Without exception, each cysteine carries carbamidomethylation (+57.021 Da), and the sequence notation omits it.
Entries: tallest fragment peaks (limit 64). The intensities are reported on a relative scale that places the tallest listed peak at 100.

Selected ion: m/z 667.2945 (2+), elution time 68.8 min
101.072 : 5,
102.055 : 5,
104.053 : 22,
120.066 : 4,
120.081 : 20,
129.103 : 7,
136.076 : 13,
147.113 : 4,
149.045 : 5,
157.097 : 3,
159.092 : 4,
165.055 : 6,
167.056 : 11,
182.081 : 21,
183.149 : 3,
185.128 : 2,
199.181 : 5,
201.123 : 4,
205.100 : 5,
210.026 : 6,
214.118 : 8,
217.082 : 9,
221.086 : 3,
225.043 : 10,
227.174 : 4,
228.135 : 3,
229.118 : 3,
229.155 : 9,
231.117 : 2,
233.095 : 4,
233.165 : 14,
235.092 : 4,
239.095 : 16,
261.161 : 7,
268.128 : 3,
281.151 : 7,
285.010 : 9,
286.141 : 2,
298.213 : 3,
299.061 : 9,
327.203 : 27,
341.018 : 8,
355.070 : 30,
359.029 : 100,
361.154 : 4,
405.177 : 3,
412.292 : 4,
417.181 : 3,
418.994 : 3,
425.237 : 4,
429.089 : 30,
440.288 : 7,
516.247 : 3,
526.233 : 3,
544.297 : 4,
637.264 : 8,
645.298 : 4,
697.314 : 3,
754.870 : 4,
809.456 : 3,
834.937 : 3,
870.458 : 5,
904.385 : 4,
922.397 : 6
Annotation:
m/z 104.053: imm M
m/z 182.081: y(1)
m/z 120.081: imm F
m/z 136.076: imm Y
m/z 637.264: b(5)
m/z 281.151: y(2)
m/z 922.397: b(8)
m/z 101.072: imm Q
m/z 205.100: a(2)
m/z 102.055: imm E
m/z 233.095: b(2)
m/z 361.154: b(3)
m/z 904.385: b(8)-18
m/z 417.181: internal-PSTM
m/z 516.247: internal-PSTMV
m/z 405.177: internal-QFE
m/z 268.128: internal-PST-18
m/z 286.141: internal-PST
Proposed peptide: TMQFEPSTMVY
P(correct): 0.90
Mods: none; Chemical formula: C59H88N12O19S2; Calculated mass: 1332.5730 Da; Cleavages seen: 6 of 10

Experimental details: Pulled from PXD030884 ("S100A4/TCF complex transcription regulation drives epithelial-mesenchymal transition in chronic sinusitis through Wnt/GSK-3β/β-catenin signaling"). Sample origin: Homo sapiens. Conditions of this sample: material: nasal mucosa tissue; clinical group: chronic rhinosinusitis. Protein cleavage by trypsin. MS/MS on Q Exactive HF, fragmentation by HCD.